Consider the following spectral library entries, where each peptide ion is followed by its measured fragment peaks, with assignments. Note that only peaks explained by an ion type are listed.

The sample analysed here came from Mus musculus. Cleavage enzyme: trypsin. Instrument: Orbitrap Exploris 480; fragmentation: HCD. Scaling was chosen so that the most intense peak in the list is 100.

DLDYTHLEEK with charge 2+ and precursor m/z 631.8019
110.071 / 21 [immonium H]
129.102 / 35 [y1-H2O]
130.086 / 12 [y1-NH3]
136.076 / 21 [immonium Y]
147.113 / 21 [y1]
201.123 / 100 [a2]
229.118 / 23 [b2]
251.151 / 5 [HL internal]
258.145 / 12 [y2-H2O]
276.156 / 9 [y2]
344.145 / 16 [b3]
352.197 / 5 [THL internal]
387.188 / 9 [y3-H2O]
509.236 / 6 [HLEE internal]
517.203 / 8 [DYTH internal]
517.744 / 6 [y8²⁺]
518.287 / 13 [y4]
655.341 / 19 [y5]
756.389 / 19 [y6]
919.451 / 13 [y7]
1034.478 / 27 [y8]
Assignment confidence: probable

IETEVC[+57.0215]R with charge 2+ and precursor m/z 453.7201
112.087 / 7 [immonium R-NH3]
133.043 / 9 [immonium C(cam)]
158.093 / 15 [y1-NH3]
175.119 / 100 [y1]
215.139 / 41 [a2]
231.097 / 6 [ET internal]
243.133 / 14 [b2]
318.124 / 13 [y2-NH3]
335.149 / 8 [y2]
434.217 / 22 [y3]
563.259 / 12 [y4]
664.307 / 82 [y5]
775.337 / 19 [y6-H2O]
793.350 / 44 [y6]
Assignment confidence: secure

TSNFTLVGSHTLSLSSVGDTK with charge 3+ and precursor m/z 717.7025
110.071 / 93 [immonium H]
120.081 / 63 [immonium F]
129.102 / 100 [y1-H2O]
130.086 / 36 [y1-NH3]
147.113 / 75 [y1]
161.092 / 58 [a2]
189.087 / 37 [b2]
215.139 / 59 [TL internal]
248.160 / 59 [y2]
420.209 / 29 [y4]
693.339 / 32 [y7]
735.386 / 32 [y15-H2O²⁺]
744.389 / 27 [y15²⁺]
744.889 / 34 [y15²⁺ isotope]
851.460 / 38 [y17²⁺]
893.456 / 42 [y9]
1006.538 / 33 [y10]
1107.586 / 33 [y11]
Assignment confidence: secure

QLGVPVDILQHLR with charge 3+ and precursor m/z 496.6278
110.071 / 46 [immonium H]
175.119 / 62 [y1]
214.155 / 25 [a2]
242.150 / 17 [b2]
312.154 / 45 [PVD internal]
380.230 / 45 [b4-H2O]
545.820 / 33 [y9²⁺]
553.320 / 50 [y4]
666.405 / 64 [y5]
691.376 / 31 [b7-H2O]
779.490 / 27 [y6]
894.520 / 100 [y7]
993.581 / 22 [y8]
Assignment confidence: secure

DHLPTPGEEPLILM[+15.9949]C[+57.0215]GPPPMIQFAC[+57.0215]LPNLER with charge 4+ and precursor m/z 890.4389
110.071 / 20 [immonium H]
120.081 / 90 [immonium F]
133.043 / 16 [immonium C(cam)]
175.119 / 33 [y1]
211.143 / 19 [LP internal]
253.094 / 20 [b2]
366.179 / 31 [b3]
537.250 / 19 [b10²⁺]
564.277 / 23 [b5]
623.302 / 19 [PGEEPL internal]
628.340 / 100 [y5]
650.334 / 17 [b12²⁺]
741.433 / 23 [y6]
843.432 / 21 [y14²⁺]
847.396 / 16 [b8]
901.456 / 67 [y7]
972.495 / 57 [y8]
976.436 / 40 [b9]
1119.561 / 54 [y9]
1186.577 / 32 [b11]
1299.667 / 27 [b12]
Assignment confidence: probable
Also possible: DHLPTPGEEPLILMC[+57.0215]GPPPM[+15.9949]IQFAC[+57.0215]LPNLER [outside chance]